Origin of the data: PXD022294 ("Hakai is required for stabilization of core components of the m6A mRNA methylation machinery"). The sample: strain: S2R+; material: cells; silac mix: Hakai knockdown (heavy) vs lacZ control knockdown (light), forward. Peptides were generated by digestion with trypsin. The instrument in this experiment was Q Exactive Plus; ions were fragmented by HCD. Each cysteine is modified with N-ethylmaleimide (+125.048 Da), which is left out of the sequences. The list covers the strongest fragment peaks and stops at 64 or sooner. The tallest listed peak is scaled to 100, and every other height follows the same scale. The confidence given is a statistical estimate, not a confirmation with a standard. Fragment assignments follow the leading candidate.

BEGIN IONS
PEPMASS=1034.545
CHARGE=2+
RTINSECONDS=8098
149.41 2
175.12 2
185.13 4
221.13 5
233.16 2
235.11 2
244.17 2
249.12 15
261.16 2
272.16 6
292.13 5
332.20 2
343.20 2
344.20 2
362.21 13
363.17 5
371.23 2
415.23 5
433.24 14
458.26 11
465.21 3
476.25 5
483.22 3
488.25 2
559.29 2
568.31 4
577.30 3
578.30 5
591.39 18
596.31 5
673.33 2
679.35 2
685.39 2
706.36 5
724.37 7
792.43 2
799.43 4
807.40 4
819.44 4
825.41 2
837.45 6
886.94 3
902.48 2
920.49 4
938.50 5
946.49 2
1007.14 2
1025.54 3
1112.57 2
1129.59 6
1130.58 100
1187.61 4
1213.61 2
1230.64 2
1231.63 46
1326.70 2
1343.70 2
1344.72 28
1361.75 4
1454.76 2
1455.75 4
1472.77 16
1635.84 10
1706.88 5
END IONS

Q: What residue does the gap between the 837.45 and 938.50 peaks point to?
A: The gap is 101.05, which matches threonine (T), residue mass 101.05.

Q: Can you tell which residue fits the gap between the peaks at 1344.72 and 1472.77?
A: For a gap of 128.05, the match is glutamine (Q), with residue mass 128.06.

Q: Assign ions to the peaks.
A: 185.13 y1 +R(+10), 272.16 y2 +S, 371.23 y3 +V, 458.26 y4 +S, 685.39 y6 +NI, 799.43 y7 +N, 946.49 y8 +F, 1130.58 y10 +PS, 1231.63 y11 +T, 1344.72 y12 +L, 1472.77 y13 +Q, 1635.84 y14 +Y, 1706.88 y15 +A, 249.12 b2 +TF, 362.21 b3 +I, 433.24 b4 +A, 596.31 b5 +Y, 724.37 b6 +Q, 837.45 b7 +L, 938.50 b8 +T, 1112.57 y10-H2O, 1326.70 y12-H2O, 1454.76 y13-H2O, 1455.75 y13-NH3, 344.20 b3-H2O, 415.23 b4-H2O, 578.30 b5-H2O, 706.36 b6-H2O, 819.44 b7-H2O, 920.49 b8-H2O, 221.13 a2, 568.31 a5, 1025.54 parent-H2O++, 233.16 int. FI-CO, 235.11 int. AY, 261.16 int. FI, 292.13 int. YQ, 332.20 int. FIA, 343.20 int. QLT, 363.17 int. AYQ, 476.25 int. IAYQ, 673.33 int. PSFNNI

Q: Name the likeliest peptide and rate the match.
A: TFIAYQLTPSFNNISVSR(+10)
P(correct): 0.99

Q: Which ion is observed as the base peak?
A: That's y10 at m/z 1130.58, in other words the last 10 residues (PSFNNISVSR), charge 1+.

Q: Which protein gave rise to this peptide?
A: Sorting nexin (SH3PX1, Q9NCC3), residues 237 to 254.

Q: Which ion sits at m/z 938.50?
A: The annotation at m/z 938.50 is b8, which stands for the first 8 residues (TFIAYQLT), charge 1+.